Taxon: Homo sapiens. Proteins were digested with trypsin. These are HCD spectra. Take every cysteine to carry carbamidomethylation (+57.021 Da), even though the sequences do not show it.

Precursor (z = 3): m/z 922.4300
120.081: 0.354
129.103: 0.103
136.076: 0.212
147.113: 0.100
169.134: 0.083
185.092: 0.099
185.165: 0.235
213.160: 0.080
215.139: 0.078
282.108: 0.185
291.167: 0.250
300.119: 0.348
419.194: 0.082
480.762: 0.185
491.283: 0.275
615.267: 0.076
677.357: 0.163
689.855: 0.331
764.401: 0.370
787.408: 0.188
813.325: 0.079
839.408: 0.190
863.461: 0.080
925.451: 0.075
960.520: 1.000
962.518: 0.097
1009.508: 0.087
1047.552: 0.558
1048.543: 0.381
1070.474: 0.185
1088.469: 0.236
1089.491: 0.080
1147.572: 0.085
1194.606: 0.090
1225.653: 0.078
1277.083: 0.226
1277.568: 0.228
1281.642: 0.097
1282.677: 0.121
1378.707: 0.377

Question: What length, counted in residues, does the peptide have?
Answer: A total of 27 residues.

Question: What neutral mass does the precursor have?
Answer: With 1.00728 as the proton mass, (m/z − 1.00728) × 3 = 2764.268 Da.

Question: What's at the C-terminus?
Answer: It is lysine (K).

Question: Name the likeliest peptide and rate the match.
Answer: LEGDAEESLGSPSDPSFSPVSWSISGK (confidence 99%)

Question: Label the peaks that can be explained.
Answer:
147.113: y1
291.167: y3
491.283: y5
677.357: y6
764.401: y7
863.461: y8
960.520: y9
480.762: y9²⁺
1047.552: y10
1194.606: y11
1281.642: y12
1378.707: y13
689.855: y13²⁺
839.408: y16²⁺
615.267: b6
1088.469: b11
129.103: y1-H2O
813.325: b8-H2O
1070.474: b11-H2O
215.139: a2
185.092: int SP
282.108: int PSD-H2O
300.119: int PSD
419.194: int PSFS
120.081: F immonium

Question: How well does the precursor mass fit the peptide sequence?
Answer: Compared with the calculated m/z (922.4311), the error amounts to -1.2 ppm.

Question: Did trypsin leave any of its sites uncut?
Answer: No site was missed.